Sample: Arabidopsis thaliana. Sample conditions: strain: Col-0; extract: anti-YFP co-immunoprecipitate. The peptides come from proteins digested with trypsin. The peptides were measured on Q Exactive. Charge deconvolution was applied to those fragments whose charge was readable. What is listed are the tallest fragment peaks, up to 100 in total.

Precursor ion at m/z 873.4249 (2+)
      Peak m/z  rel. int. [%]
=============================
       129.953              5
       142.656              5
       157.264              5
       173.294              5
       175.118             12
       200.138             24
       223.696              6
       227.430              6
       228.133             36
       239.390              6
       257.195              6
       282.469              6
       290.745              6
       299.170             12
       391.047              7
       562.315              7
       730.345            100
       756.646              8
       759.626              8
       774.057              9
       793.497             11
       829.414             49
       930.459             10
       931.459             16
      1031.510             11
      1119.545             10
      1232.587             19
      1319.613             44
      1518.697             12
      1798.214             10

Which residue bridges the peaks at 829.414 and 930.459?
The spacing comes out at 101.045. That corresponds to threonine (T), residue mass 101.048.

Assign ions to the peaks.
175.118 y1+, 200.138 a2+, 228.133 b2+, 299.170 b3+, 730.345 y8+, 829.414 y9+, 930.459 y10+, 1031.510 y11+, 1232.587 y13+, 1319.613 y14+, 1518.697 y16+

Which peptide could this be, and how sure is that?
#1 NLAQSNSTTVGGTGPADR (0.99)

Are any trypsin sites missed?
Zero.

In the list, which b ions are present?
b2 and b3.

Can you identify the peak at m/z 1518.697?
m/z 1518.697 is assigned as y16+, that is, the last 16 residues (AQSNSTTVGGTGPADR), charge 1+.